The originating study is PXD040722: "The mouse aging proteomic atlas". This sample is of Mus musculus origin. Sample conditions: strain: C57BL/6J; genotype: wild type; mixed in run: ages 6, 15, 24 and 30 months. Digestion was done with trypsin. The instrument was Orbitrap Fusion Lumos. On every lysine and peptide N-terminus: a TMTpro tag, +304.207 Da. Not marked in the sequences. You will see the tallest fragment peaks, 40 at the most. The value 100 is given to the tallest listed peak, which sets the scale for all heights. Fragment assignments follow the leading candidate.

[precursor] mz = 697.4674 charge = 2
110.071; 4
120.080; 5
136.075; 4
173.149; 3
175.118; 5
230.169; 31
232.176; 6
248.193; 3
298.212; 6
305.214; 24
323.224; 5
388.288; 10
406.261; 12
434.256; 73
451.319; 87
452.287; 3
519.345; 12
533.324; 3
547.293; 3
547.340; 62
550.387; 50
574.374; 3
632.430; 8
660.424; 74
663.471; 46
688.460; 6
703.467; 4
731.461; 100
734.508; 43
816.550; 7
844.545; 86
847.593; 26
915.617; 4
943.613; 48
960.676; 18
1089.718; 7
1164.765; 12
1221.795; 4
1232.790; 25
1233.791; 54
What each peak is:
- LLA internal, 298.212
- intact tag, 305.214
- a1, 406.261
- b1, 434.256
- y1, 451.319
- a2, 519.345
- b2, 547.340
- y2, 550.387
- a3, 632.430
- b3, 660.424
- y3, 663.471
- parent-H2O^2, 688.460
- a4, 703.467
- b4, 731.461
- y4, 734.508
- a5, 816.550
- b5, 844.545
- y5, 847.593
- a6, 915.617
- b6, 943.613
- y6, 960.676
Putative IDs:
1) ELLALVK (very strong)
Calculated mass: 1392.9201 Da
Precursor mass error: +0.1 ppm
Bonds covered: 6 of 6
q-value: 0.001
Protein match: CDK5 regulatory subunit-associated protein 3 (Cdk5rap3, Q99LM2)
Position in protein: 178-184